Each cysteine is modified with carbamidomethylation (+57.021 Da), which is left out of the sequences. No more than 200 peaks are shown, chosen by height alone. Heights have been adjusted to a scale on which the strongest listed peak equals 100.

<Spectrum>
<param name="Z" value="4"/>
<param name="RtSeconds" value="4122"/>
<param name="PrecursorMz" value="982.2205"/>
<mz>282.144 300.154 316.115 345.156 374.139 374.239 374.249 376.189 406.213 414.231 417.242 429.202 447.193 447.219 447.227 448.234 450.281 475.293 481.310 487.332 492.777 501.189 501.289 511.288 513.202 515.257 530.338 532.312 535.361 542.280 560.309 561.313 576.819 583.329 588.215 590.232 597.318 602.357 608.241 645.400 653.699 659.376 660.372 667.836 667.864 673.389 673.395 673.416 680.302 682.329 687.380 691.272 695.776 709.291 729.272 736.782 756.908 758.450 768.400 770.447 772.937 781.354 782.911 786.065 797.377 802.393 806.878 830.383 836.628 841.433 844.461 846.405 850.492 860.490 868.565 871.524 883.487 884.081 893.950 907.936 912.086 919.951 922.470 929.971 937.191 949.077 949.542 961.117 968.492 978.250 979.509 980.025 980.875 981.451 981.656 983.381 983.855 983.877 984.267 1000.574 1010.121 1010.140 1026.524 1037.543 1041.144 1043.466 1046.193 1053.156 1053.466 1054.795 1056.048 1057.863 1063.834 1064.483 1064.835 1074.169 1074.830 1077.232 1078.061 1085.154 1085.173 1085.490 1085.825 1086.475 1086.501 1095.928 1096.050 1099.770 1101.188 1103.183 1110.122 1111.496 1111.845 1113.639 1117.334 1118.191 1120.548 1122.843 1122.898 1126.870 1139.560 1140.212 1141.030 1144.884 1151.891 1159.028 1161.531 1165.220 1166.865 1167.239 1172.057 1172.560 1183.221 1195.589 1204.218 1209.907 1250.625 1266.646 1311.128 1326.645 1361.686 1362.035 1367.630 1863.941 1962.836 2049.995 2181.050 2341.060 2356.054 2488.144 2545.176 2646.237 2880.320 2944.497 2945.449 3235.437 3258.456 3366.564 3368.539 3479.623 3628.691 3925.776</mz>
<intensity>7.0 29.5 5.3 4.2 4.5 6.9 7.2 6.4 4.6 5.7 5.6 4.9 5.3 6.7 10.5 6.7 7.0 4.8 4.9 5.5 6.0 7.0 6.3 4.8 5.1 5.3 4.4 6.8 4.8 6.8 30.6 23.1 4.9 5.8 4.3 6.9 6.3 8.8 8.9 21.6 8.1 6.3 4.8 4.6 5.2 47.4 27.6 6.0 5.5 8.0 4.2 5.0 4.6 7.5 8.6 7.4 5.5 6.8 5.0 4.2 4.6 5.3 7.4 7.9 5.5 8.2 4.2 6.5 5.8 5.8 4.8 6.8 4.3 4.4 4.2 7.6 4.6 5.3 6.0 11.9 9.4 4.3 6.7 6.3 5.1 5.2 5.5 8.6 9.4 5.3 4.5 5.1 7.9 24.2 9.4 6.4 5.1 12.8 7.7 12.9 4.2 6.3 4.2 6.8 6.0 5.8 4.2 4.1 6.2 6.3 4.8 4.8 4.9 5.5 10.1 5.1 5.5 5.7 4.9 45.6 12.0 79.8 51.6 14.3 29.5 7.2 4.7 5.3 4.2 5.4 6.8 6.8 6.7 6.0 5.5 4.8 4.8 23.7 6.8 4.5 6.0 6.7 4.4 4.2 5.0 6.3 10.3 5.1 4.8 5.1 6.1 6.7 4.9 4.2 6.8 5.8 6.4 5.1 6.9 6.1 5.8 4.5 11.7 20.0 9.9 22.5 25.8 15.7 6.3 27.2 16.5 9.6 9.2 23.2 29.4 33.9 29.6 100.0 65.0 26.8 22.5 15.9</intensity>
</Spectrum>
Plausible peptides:
1. ADIFLLPEM[+15.9949]FSTGFCMDAAEVADRNEESLDFLKK (0.85)
Modifications: oxidation on M9
Molecular formula: C173H265N41O57S3
Monoisotopic mass: 3924.8260 Da
Backbone bonds with an ion: 16 of 33
From protein: Nitrilase family protein (D1632_01385, A0A3M7LEY3)
Protein positions: 31-64
Protein's organism: Chryseobacterium nematophagum
Precursor neutral mass: 3924.853 Da
Residues whose order the peaks leave open: A1-I3, E8-M9, F10-S11, D17-A18, A19-V21, A22-E27, S28-D30, F31-K34
Fragment annotation:
- b3-18, 282.144
- b3, 300.154
- int PEM[+15.9949], 374.139
- int DIF, 376.189
- y7-17^2, 417.242
- b4, 447.227
- b4 isotope, 448.234
- int IFLL, 487.332
- a5, 532.312
- y4, 535.361
- b5, 560.309
- b5 isotope, 561.313
- int PEM[+15.9949]FS, 608.241
- a6, 645.400
- b6, 673.395
- int PEM[+15.9949]FST, 709.291
- b7, 770.447
- y13^2, 782.911
- y7, 850.492
- y28^3, 1085.154
- y28^3 isotope, 1085.490
- y28^3 2nd isotope, 1085.825
- y29^3, 1122.843
- y11-17, 1361.686
- y16, 1863.941
- y18, 2049.995
- y19, 2181.050
- y20, 2341.060
- y21, 2488.144
- y22, 2545.176
- y23, 2646.237
- y25, 2880.320
- y28-18, 3235.437
- b29-18, 3258.456
- y29, 3366.564
- y30, 3479.623

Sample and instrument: The analysed material came from Chryseobacterium nematophagum. The protease here was trypsin. The measurements were made on timsTOF HT.